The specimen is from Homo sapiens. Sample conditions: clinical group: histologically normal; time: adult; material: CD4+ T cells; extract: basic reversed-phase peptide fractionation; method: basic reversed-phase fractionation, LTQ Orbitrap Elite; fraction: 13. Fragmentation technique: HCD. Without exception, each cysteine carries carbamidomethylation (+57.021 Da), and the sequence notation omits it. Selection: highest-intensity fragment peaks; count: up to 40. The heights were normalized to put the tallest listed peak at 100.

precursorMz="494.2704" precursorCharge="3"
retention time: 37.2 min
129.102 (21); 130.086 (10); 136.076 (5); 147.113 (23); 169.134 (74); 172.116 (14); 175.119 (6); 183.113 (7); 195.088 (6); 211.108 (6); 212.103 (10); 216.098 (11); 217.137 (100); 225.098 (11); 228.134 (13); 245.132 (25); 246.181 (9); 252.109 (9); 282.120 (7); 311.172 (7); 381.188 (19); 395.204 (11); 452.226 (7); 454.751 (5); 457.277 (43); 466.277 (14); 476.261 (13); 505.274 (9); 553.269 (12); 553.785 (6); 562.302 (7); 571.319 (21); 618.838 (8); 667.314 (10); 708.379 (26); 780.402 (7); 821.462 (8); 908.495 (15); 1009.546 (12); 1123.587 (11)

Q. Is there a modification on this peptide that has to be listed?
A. None.

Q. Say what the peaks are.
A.
| m/z | ion |
|---|---|
| 147.113 | y1 +K |
| 246.181 | y2 +V |
| 457.277 | y4 +PN |
| 571.319 | y5 +N |
| 708.379 | y6 +H |
| 821.462 | y7 +L |
| 908.495 | y8 +S |
| 454.751 | y8++ |
| 1009.546 | y9 +T |
| 505.274 | y9++ |
| 1123.587 | y10 +N |
| 618.838 | y11++ +L |
| 245.132 | b2 +IM |
| 129.102 | y1-H2O |
| 130.086 | y1-NH3 |
| 553.785 | y10-NH3++ |
| 217.137 | a2 |
| 212.103 | internal NP |
| 216.098 | internal NT |
| 228.134 | internal LN |
| 252.109 | internal HN |
| 311.172 | internal PNV |
| 452.226 | internal SLHN |

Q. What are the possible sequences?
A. IMLNTSLHNPNVK
Match confidence: 0.99
Also possible: none close

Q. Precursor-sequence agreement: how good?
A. The m/z calculates to 494.2695, so the error is +1.7 ppm.

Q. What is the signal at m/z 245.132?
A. m/z 245.132 = b2; the first 2 residues (IM), charge 1+.

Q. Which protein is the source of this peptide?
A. Cytohesin-1 (CYTH1, Q15438), residues 194 to 206.

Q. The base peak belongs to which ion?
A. You are looking at a2 at m/z 217.137, which corresponds to the first 2 residues (IM), charge 1+, minus CO.